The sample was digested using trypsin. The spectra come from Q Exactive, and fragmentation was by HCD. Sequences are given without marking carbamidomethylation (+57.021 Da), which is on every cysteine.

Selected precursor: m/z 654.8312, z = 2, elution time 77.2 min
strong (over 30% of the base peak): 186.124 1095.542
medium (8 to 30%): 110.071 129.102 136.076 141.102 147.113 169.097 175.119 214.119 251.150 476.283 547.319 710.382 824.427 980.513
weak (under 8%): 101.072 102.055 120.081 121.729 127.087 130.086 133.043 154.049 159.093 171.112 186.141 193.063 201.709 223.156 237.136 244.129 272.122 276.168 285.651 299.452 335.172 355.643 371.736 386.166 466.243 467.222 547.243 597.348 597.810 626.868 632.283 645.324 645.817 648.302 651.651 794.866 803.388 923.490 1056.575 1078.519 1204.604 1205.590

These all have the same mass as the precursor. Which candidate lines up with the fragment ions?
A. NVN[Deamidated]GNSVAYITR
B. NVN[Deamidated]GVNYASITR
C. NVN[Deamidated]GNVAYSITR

B, namely NVN[Deamidated]GVNYASITR.

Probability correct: 99%
Fragment matches: 175.119 [y1]; 276.168 [y2]; 476.283 [y4]; 547.319 [y5]; 710.382 [y6]; 824.427 [y7]; 923.490 [y8]; 980.513 [y9]; 1095.542 [y10]; 597.810 [y11++]; 214.119 [b2]; 386.166 [b4]; 1078.519 [y10-NH3]; 467.222 [b5-H2O]; 186.124 [a2]; 272.122 [int. VN[Deamidated]G]; 136.076 [immonium Y]